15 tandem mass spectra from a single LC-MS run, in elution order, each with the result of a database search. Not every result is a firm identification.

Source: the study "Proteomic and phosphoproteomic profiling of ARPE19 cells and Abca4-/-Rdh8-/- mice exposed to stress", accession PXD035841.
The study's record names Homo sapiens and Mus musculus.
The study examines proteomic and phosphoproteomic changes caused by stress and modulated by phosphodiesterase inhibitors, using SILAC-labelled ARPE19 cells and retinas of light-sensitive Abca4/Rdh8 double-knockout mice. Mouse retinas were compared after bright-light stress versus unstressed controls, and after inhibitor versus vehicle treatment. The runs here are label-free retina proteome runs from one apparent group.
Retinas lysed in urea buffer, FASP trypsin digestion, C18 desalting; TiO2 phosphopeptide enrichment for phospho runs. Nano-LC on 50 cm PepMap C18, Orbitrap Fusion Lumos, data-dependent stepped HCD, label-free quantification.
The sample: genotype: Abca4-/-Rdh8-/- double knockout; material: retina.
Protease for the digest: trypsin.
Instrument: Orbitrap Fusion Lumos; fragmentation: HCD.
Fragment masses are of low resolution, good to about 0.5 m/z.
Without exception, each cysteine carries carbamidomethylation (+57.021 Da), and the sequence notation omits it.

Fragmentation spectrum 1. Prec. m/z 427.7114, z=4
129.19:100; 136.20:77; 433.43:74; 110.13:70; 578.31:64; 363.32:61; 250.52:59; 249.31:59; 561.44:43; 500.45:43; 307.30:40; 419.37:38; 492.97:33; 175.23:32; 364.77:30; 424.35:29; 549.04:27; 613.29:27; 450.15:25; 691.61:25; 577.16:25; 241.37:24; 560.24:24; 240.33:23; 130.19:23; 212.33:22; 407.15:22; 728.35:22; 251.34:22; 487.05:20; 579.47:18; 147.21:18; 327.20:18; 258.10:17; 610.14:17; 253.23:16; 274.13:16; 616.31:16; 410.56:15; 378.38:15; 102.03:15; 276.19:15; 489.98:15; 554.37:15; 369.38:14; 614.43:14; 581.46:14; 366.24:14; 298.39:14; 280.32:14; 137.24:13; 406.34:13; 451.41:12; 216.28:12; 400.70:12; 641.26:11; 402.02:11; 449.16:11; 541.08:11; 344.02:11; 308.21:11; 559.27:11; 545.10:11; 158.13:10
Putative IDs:
1. SYDQFFRDKIMEK as its M+1 isotope (confidence 85%)
Neutral mass: 1706.816 Da (M+1 peak)
Assigned peaks: 129.19 (y1-H2O), 136.20 (imm. Y), 307.30 (y7^3), 407.15 (y3), 147.21 (y1), 258.10 (y2-H2O), 276.19 (y2), 366.24 (b3), 641.26 (b5)

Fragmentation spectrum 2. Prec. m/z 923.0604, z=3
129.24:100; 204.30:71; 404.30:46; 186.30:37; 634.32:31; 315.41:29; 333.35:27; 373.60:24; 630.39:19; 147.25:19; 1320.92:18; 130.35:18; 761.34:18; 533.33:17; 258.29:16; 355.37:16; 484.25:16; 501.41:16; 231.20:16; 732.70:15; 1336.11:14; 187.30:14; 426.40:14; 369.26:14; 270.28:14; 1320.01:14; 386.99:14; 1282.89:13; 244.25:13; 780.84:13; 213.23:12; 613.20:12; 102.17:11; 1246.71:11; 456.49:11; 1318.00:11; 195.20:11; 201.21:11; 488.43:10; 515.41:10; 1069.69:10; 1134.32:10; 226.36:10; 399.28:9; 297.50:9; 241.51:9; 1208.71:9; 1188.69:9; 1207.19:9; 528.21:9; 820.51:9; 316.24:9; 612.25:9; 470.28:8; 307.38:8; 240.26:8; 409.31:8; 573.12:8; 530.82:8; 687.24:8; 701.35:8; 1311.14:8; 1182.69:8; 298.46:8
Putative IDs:
1. KDEQEGETEAEGKEEQ[Deamidated]EGETEAEGK (confidence 95%)
Protein's organism: Mus musculus
Neutral mass: 2766.159 Da
Assigned peaks: 129.24 (y1-H2O), 204.30 (y2), 404.30 (y4), 186.30 (y2-H2O), 634.32 (y6), 333.35 (y3), 630.39 (b5), 147.25 (y1), 761.34 (y14^2), 533.33 (y5), 355.37 (b3-H2O), 484.25 (b4-NH3), 501.41 (b4), 1320.01 (y24^2), 1282.89 (b23^2), 244.25 (b2), 780.84 (b14^2), 1246.71 (b11), 1069.69 (y20^2), 1134.32 (y21^2), 820.51 (y8), 687.24 (b6), 1182.69 (b21^2)

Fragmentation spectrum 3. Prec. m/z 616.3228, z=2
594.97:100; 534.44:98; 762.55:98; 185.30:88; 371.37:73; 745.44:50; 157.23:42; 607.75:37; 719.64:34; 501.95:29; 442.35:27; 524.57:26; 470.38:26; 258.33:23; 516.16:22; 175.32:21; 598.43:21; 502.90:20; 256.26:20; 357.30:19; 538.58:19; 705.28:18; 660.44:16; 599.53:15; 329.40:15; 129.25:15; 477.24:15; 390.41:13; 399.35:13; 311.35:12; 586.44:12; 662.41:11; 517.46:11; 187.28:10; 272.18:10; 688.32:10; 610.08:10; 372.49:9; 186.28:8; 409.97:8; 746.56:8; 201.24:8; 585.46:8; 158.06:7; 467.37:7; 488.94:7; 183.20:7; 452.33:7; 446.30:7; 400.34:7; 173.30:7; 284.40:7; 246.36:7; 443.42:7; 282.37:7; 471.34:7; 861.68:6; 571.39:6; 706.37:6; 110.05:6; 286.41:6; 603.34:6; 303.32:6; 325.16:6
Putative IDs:
1. LAADVGK[Carbamyl]GSSQR (confidence 90%)
Protein's organism: Mus musculus
Neutral mass: 1230.631 Da
Assigned peaks: 534.44 (y5), 762.55 (y7), 185.30 (b2), 371.37 (b4), 157.23 (a2 or y1-H2O), 607.75 (p-H2O^2), 442.35 (a5), 524.57 (y10^2), 470.38 (b5), 175.32 (y1), 256.26 (b3), 390.41 (y3), 517.46 (y5-NH3), 372.49 (b4 13C), 488.94 (y9^2), 452.33 (b5-H2O), 471.34 (b5 13C), 861.68 (y8), 303.32 (y2)

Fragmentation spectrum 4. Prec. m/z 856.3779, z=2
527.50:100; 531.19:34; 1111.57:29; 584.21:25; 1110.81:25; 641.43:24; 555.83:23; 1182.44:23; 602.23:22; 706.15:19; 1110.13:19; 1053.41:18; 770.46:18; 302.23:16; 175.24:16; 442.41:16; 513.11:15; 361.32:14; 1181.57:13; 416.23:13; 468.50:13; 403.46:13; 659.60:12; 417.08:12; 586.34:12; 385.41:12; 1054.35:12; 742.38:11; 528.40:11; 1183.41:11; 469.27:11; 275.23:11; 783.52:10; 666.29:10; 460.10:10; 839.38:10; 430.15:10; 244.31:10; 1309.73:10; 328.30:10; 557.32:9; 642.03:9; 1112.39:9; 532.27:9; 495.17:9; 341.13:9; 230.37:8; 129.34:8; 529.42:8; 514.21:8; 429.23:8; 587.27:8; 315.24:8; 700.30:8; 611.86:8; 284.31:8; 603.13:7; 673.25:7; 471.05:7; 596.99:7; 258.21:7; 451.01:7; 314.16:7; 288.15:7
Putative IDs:
1. DGETGAAGP[Oxidation]P[Oxidation]GPSGPAGER (confidence 60%)
2. DGETGAAGPP[Oxidation]GP[Oxidation]SGPAGER (confidence 10%)
Positional isomers that this scan does not fully resolve.
Neutral mass: 1710.741 Da
Assigned peaks (first sequence): 527.50 (y11^2), 531.19 (b6), 584.21 (b7-H2O), 1110.81 (y12), 641.43 (b8-H2O), 555.83 (y12^2), 602.23 (b7), 706.15 (y16^2), 1053.41 (y11), 770.46 (y8), 302.23 (b3), 175.24 (y1), 442.41 (b5-H2O), 361.32 (y3), 1181.57 (y13), 403.46 (b4), 586.34 (y6), 1054.35 (y11 13C), 460.10 (b5), 1309.73 (y15), 532.27 (b6 13C), 284.31 (b3-H2O), 603.13 (b7 13C), 673.25 (y7), 471.05 (y10^2)

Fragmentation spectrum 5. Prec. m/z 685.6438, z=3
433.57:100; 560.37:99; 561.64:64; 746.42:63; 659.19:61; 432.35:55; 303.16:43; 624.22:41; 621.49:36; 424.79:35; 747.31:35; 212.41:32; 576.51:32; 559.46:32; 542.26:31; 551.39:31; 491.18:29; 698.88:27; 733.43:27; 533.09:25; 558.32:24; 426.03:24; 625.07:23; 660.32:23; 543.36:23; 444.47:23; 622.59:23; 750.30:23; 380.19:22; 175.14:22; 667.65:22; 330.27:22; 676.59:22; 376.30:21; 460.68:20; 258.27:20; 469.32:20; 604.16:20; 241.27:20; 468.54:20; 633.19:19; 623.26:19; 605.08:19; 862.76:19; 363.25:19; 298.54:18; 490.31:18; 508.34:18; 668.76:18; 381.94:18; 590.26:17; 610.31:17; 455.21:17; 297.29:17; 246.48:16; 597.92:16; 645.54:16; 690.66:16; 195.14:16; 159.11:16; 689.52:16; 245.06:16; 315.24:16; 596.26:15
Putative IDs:
1. QHNQLEDAQEDSVQEGAR as its M+1 isotope (confidence 85%)
Protein's organism: Mus musculus
Neutral mass: 2053.910 Da (M+1 peak)
Assigned peaks: 433.57 (b7^2), 560.37 (y5), 746.42 (y7), 659.19 (y6), 432.35 (y4), 303.16 (y3), 621.49 (b5), 747.31 (y7 13C), 533.09 (b9^2), 660.32 (y6 13C), 750.30 (b6), 380.19 (b3), 175.14 (y1), 490.31 (b4-H2O), 508.34 (b4)

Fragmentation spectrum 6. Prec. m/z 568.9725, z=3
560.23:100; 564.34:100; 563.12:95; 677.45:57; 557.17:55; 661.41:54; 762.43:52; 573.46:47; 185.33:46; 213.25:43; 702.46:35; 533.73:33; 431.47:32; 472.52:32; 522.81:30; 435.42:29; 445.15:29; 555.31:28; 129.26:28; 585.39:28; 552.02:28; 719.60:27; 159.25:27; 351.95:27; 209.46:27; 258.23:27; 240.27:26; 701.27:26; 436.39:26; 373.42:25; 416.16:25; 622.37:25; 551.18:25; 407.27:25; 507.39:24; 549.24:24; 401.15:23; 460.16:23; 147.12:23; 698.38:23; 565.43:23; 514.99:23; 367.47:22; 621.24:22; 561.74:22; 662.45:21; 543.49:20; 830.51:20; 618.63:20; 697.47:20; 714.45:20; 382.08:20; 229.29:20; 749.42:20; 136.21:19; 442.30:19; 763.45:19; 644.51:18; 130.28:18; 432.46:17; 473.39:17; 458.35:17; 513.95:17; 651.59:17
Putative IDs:
1. TKDDLEQLTTEIK[Carbamyl]K (confidence 90%)
Neutral mass: 1703.896 Da
Assigned peaks: 560.23 (y4), 563.12 (p-H2O^3), 661.41 (y5), 762.43 (y6), 573.46 (b10^2 or b5), 702.46 (b6), 431.47 (y3), 472.52 (b8^2), 522.81 (b9^2), 555.31 (b5-H2O), 351.95 (b6^2), 416.16 (y10^3 or b7^2), 460.16 (b4), 147.12 (y1), 662.45 (y5 13C), 830.51 (b7), 442.30 (b4-H2O), 763.45 (y6 13C)

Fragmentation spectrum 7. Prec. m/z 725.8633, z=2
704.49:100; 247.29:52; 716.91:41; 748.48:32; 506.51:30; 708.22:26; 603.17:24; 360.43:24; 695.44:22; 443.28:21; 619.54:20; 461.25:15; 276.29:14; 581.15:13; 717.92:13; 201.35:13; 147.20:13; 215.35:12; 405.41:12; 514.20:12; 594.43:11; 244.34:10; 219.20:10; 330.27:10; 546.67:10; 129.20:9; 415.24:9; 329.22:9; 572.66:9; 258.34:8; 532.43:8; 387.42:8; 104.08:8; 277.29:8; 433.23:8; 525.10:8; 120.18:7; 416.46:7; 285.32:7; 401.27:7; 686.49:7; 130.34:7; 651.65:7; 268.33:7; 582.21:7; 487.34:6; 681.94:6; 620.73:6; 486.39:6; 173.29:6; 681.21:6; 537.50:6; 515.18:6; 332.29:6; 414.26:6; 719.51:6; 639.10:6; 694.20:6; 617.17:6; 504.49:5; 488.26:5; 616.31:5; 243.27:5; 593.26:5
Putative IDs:
1. MDLTAK[Carbamyl]ELTEEK (confidence 90%)
Neutral mass: 1449.712 Da
Assigned peaks: 247.29 (b2), 716.91 (p-H2O^2), 748.48 (y6), 506.51 (y4), 603.17 (y10^2), 360.43 (b3), 443.28 (b4-H2O), 619.54 (y5), 461.25 (b4), 276.29 (y2), 147.20 (y1), 405.41 (y3), 219.20 (a2), 546.67 (y9^2), 129.20 (y1-H2O), 258.34 (y2-H2O), 532.43 (b5), 387.42 (y3-H2O), 686.49 (b6-NH3), 620.73 (y5 13C), 332.29 (a3), 504.49 (a5)

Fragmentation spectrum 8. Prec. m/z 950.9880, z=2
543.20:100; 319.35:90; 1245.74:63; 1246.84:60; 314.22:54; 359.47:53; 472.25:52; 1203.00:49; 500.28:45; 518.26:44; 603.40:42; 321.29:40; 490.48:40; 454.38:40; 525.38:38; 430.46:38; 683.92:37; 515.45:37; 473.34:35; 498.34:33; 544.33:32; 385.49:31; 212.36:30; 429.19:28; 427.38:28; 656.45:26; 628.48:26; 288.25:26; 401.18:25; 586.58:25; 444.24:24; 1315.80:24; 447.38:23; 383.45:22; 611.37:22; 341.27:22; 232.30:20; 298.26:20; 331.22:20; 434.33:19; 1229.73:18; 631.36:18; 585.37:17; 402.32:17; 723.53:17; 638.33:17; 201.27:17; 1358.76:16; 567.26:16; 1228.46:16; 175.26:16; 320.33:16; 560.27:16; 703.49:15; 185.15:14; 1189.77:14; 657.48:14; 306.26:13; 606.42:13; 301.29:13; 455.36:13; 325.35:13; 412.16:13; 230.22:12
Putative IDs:
1. ASAELALGENNEVLK[Carbamyl]SGR (confidence 90%)
Protein's organism: Mus musculus
Neutral mass: 1899.961 Da
Assigned peaks: 543.20 (b6), 319.35 (y3), 1245.74 (y11), 1246.84 (y11 13C), 359.47 (b4), 472.25 (b5), 603.40 (y5), 490.48 (y4), 454.38 (b5-H2O), 525.38 (b6-H2O), 544.33 (b6 13C), 212.36 (b3-H2O), 656.45 (b7), 628.48 (a7), 444.24 (a5), 341.27 (b4-H2O), 232.30 (y2), 331.22 (a4), 585.37 (y5-H2O), 638.33 (b7-H2O), 1358.76 (y12), 175.26 (y1), 657.48 (b7 13C), 301.29 (y3-H2O), 455.36 (b5-H2O 13C), 230.22 (b3)

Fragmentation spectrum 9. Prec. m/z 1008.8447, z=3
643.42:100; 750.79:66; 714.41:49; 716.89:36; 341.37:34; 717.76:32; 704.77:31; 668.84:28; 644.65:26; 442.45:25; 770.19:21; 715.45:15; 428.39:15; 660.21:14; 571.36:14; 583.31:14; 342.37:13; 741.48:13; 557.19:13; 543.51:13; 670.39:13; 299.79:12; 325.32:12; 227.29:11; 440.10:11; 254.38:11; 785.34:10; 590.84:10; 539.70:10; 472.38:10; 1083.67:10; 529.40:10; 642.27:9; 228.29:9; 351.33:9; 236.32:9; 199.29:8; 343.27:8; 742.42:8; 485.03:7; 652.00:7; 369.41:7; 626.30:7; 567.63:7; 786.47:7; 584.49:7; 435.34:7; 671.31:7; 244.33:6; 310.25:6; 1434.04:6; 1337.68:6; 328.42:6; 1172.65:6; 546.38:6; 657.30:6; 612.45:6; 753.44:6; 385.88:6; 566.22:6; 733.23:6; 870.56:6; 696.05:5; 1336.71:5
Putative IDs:
1. QVAPTCLVVDPSSAVPTENSTGVAPGSLNR as its M+1 isotope (confidence 85%)
Protein's organism: Mus musculus
Neutral mass: 3023.512 Da (M+1 peak)
Assigned peaks: 643.42 (y6), 750.79 (y15^2), 714.41 (y7), 770.19 (b7), 715.45 (y7 13C), 741.48 (y15-H2O^2), 590.84 (b11^2), 472.38 (y4-NH3), 1083.67 (b10), 626.30 (y6-NH3), 1337.68 (b13-NH3), 1172.65 (y12), 546.38 (y5), 657.30 (b6), 753.44 (b7-NH3), 870.56 (y9), 1336.71 (b13-H2O)

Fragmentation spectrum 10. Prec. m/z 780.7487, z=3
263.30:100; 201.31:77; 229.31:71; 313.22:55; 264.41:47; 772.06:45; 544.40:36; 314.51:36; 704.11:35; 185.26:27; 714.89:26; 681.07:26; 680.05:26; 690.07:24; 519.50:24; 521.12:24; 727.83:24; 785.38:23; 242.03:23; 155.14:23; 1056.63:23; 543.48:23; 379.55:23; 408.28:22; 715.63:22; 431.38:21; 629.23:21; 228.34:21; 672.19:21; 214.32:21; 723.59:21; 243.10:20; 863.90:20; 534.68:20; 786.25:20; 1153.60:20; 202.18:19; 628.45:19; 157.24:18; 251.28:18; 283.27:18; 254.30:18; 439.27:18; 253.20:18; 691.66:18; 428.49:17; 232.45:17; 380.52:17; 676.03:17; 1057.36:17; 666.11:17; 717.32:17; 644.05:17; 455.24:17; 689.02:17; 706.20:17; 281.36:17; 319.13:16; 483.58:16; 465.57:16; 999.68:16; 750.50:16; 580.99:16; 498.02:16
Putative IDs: no peptide assigned
Neutral mass: 2339.224 Da

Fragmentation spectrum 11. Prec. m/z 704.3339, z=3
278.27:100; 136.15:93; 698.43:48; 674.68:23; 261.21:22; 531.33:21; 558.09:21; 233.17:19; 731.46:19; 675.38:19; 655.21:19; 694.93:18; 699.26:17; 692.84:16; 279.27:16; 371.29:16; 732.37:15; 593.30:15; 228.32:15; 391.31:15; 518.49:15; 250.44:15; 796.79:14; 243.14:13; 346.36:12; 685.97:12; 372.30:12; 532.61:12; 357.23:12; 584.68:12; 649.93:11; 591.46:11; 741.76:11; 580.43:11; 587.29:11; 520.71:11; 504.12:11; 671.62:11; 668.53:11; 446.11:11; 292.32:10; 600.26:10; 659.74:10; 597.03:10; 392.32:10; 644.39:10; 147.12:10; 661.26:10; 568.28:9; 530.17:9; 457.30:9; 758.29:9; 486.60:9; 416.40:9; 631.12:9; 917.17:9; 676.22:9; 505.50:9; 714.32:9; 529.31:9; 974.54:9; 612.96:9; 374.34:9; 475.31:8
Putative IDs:
1. YNLEELYQAVENLCSHK as its M+1 isotope (confidence 80%)
2. YNLEELYQ[Deamidated]AVENLCSHK (confidence 5%)
Deamidation and a 13C precursor both add about 1 Da.
Neutral mass: 2109.980 Da (M+1 peak)
Assigned peaks (first sequence): 278.27 (b2), 136.15 (imm. Y), 698.43 (p-H2O^3), 531.33 (y4), 731.46 (y12^2), 371.29 (y3), 593.30 (y10^2), 391.31 (b3), 644.39 (y5), 147.12 (y1), 758.29 (y6), 917.17 (y15^2), 529.31 (y9^2)

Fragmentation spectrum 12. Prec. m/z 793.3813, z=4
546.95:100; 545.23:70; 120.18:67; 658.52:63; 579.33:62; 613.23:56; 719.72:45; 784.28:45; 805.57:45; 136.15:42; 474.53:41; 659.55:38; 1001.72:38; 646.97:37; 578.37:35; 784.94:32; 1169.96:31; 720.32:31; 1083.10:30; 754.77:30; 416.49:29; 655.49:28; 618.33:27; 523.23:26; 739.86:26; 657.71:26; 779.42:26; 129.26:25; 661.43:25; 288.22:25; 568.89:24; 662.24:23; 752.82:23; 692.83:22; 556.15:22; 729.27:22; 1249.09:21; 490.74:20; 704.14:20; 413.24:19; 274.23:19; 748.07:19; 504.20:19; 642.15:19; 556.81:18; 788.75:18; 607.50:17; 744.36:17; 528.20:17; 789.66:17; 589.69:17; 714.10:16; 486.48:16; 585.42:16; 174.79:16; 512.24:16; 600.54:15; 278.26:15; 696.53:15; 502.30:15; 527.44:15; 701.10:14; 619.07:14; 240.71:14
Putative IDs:
1. GNKPDFHLAMPTEQAESFYNSFLEQLR as its M+1 isotope (confidence 60%)
2. GNKPDFHLAMPTEQ[Deamidated]AESFYNSFLEQLR (confidence 20%)
Deamidation and a 13C precursor both add about 1 Da.
Protein's organism: Mus musculus
Neutral mass: 3169.496 Da (M+1 peak)
Assigned peaks (first sequence): 546.95 (b15^3), 545.23 (y4), 120.18 (imm. F), 658.52 (y5), 719.72 (b13^2), 784.28 (b14^2), 805.57 (y6), 136.15 (imm. Y), 1169.96 (y9), 416.49 (y3), 655.49 (b12^2), 523.23 (b14^3), 779.42 (b7-NH3), 288.22 (y2), 504.20 (y8^2), 585.42 (y9^2), 512.24 (b5), 527.44 (y4-H2O), 619.07 (b17^3)

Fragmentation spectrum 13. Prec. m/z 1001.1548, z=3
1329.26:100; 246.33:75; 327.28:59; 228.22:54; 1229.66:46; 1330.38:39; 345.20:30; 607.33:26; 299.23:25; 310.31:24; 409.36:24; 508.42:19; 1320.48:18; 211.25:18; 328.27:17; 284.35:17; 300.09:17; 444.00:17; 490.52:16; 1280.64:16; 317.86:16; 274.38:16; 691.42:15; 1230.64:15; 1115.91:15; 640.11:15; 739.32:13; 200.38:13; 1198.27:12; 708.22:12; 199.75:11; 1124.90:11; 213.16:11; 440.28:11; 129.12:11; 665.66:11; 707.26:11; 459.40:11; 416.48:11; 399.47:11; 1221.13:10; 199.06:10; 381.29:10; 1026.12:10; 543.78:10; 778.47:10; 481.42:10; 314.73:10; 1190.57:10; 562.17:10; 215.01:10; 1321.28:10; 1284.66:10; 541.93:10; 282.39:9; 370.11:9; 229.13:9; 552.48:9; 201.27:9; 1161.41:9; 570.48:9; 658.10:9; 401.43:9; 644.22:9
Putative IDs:
1. SGTVPTPLVVGLGAACELAQ[Deamidated]QEMEYDHK (confidence 30%)
2. SGTVPTPLVVGLGAACELAQQEMEYDHK as its M+1 isotope (confidence 25%)
3. SGTVPTPLVVGLGAACELAQQ[Deamidated]EMEYDHK (confidence 25%)
Neutral mass: 3000.443 Da
Assigned peaks (first sequence): 1329.26 (y24^2), 246.33 (b3), 327.28 (b4-H2O), 228.22 (b3-H2O), 1229.66 (y22^2), 345.20 (b4), 284.35 (y2), 1280.64 (y23^2), 691.42 (y5), 200.38 (y3^2), 129.12 (y1-H2O), 665.66 (y17^3), 399.47 (y3), 381.29 (y3-H2O), 1026.12 (y18^2 or b21^2), 1190.57 (y9-H2O), 562.17 (y4)

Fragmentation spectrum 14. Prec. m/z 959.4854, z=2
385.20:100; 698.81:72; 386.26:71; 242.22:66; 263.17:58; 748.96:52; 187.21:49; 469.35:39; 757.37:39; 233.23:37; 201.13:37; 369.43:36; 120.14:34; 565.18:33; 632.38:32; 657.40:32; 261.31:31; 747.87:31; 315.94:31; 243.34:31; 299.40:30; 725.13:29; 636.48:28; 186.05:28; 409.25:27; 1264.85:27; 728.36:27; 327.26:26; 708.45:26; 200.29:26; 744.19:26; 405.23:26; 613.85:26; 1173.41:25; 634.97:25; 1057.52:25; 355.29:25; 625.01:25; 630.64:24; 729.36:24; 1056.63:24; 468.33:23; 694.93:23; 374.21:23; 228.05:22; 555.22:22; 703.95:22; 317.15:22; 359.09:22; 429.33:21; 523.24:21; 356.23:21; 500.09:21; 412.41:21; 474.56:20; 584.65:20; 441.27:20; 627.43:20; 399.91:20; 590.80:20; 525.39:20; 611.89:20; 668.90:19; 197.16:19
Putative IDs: not identified
Neutral mass: 1916.956 Da

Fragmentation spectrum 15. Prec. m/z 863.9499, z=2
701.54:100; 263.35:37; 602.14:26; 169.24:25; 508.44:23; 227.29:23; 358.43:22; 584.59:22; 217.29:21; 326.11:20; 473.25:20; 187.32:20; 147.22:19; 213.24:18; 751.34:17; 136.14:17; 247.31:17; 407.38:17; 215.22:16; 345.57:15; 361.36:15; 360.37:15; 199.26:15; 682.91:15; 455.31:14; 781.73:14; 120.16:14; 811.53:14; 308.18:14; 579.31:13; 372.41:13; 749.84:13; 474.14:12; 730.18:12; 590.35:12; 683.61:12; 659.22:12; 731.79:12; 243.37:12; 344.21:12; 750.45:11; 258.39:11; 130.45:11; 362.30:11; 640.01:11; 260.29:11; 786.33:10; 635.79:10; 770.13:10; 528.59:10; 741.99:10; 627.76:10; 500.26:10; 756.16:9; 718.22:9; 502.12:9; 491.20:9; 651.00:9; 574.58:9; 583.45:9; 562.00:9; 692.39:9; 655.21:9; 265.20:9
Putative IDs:
1. ETLEEVFEK[Carbamyl]ATFIK (confidence 90%)
Protein's organism: Mus musculus
Neutral mass: 1725.885 Da
Assigned peaks: 701.54 (b6), 508.44 (y4), 473.25 (b4), 147.22 (y1), 213.24 (b2-H2O), 407.38 (y3), 455.31 (b4-H2O), 120.16 (imm. F), 579.31 (y5), 344.21 (b3), 750.45 (y6), 260.29 (y2)